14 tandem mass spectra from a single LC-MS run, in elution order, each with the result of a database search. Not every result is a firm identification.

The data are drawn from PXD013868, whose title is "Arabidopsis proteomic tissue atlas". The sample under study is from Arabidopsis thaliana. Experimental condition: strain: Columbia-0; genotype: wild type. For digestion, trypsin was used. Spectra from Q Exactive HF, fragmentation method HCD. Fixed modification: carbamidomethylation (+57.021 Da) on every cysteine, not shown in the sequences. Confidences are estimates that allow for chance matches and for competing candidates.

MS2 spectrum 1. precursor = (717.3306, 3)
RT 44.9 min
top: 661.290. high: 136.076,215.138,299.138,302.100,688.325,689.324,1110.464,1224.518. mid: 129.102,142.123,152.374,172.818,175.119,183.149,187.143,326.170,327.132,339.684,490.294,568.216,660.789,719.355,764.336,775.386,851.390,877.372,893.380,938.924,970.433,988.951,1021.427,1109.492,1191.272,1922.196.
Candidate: no peptide assigned
Measured neutral mass: 2148.970 Da

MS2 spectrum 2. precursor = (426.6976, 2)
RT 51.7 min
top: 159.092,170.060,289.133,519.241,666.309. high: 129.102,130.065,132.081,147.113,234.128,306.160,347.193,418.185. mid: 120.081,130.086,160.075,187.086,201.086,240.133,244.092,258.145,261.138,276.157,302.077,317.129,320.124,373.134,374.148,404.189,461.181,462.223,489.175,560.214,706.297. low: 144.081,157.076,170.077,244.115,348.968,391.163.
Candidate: WFGDAEK (prob. 99%)
Share of listed intensity explained: 58% | Measured neutral mass: 851.381 Da
Ions assigned: 120.081 (imm(F)), 129.102 (y1-H2O), 130.086 (y1-NH3), 147.113 (y1), 159.092 (imm(W)), 201.086 (AE internal), 244.092 (GDA internal), 258.145 (y2-H2O), 276.157 (y2), 306.160 (a2), 320.124 (FGD internal), 347.193 (y3), 373.134 (GDAE internal), 391.163 (FGDA internal), 418.185 (p-NH3++), 462.223 (y4), 519.241 (y5), 666.309 (y6)

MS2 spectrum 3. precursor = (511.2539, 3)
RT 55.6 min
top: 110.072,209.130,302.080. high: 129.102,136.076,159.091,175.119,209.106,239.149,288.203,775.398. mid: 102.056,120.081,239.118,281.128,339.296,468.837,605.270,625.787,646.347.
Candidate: unidentified
Measured neutral mass: 1530.740 Da

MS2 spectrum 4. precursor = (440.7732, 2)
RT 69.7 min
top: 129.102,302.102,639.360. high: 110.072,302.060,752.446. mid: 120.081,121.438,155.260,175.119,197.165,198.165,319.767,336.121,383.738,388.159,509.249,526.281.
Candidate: KILFGFR (prob. 95%)
Share of listed intensity explained: 42% | Measured neutral mass: 879.532 Da
Ions assigned: 120.081 (imm(F)), 175.119 (y1), 509.249 (y4-NH3), 526.281 (y4), 639.360 (y5), 752.446 (y6)

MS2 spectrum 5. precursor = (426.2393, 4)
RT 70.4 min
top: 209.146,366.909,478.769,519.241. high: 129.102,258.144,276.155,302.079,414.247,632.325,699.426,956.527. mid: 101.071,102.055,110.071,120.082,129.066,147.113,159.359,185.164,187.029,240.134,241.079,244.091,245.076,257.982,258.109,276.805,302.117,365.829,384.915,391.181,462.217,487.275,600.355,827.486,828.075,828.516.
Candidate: IVHHIVQELLGADEK via the M+1 peak (prob. 90%)
Share of listed intensity explained: 67% | Measured neutral mass: 1700.928 Da (M+1 peak)
Ions assigned: 101.071 (imm(Q)), 102.055 (imm(E)), 110.071 (imm(H)), 129.066 (GA internal), 129.102 (y1-H2O), 147.113 (y1), 185.164 (a2), 244.091 (GAD internal), 245.076 (DE internal), 258.109 (QE internal), 258.144 (y2-H2O), 276.155 (y2), 391.181 (y3), 414.247 (b7++), 462.217 (y4), 478.769 (b8++), 487.275 (b4), 519.241 (y5), 600.355 (b5), 632.325 (y6), 699.426 (b6), 827.486 (b7), 956.527 (b8)

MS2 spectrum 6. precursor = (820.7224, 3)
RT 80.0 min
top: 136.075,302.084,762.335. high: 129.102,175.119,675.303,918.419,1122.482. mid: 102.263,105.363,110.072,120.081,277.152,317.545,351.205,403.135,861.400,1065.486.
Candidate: unidentified
Measured neutral mass: 2459.145 Da

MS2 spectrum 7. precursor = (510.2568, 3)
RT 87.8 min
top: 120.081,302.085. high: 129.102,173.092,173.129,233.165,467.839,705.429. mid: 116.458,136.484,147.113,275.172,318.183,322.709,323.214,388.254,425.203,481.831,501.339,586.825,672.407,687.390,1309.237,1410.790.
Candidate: none found
Measured neutral mass: 1527.749 Da

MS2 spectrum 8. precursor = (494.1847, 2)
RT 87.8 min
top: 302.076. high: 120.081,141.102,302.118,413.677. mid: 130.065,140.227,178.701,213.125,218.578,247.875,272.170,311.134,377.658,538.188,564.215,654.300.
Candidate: not identified
Measured neutral mass: 986.355 Da

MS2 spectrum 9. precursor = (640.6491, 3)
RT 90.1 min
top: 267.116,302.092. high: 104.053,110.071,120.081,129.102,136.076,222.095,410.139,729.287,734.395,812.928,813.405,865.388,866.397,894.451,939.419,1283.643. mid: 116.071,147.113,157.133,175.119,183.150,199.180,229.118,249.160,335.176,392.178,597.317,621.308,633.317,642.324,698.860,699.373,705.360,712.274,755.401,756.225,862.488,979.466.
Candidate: no confident match
Measured neutral mass: 1918.925 Da
Some peaks fit a peptide that may have been co-isolated: HFEEEGPILCAALDGMK, 3+, precursor 639.63. Ions: 147.113 (y1), 335.176 (y3), 705.360 (y7), 729.287 (b6), 865.388 (y8), 939.419 (b8)

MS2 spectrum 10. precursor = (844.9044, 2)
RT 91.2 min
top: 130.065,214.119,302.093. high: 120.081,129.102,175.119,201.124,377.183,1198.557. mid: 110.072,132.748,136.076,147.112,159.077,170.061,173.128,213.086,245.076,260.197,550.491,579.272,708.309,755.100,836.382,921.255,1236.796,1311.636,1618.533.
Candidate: unidentified
Measured neutral mass: 1687.794 Da

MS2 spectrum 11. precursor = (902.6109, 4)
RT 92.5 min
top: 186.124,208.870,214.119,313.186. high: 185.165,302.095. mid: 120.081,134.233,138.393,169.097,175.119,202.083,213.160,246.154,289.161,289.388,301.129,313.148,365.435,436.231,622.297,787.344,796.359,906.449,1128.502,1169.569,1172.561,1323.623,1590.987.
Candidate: no reliable match
Measured neutral mass: 3606.414 Da

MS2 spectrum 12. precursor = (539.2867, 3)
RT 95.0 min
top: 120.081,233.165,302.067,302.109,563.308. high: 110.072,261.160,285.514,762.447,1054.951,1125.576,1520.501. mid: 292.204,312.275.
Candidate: FITEPEHFVDLLR (prob. 85%)
Share of listed intensity explained: 59% | Measured neutral mass: 1614.838 Da
Ions assigned: 110.072 (imm(H)), 120.081 (imm(F)), 233.165 (a2), 261.160 (b2), 563.308 (y9++), 762.447 (y6)

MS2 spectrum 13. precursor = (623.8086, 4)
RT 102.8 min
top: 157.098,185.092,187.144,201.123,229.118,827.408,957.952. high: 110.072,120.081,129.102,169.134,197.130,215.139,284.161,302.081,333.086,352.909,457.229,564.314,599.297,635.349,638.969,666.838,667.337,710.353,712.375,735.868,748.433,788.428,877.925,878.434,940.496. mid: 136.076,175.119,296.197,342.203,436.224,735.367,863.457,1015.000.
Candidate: unidentified
Measured neutral mass: 2491.205 Da

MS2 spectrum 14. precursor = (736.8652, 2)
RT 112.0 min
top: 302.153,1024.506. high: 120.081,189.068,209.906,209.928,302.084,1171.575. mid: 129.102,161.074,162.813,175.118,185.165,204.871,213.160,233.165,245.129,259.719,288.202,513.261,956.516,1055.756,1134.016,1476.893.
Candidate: GMIFPFVDYVER (prob. 85%)
Share of listed intensity explained: 59% | Measured neutral mass: 1471.716 Da
Ions assigned: 120.081 (imm(F)), 161.074 (a2), 175.118 (y1), 189.068 (b2), 245.129 (MI internal), 302.153 (b3), 1024.506 (y8), 1171.575 (y9)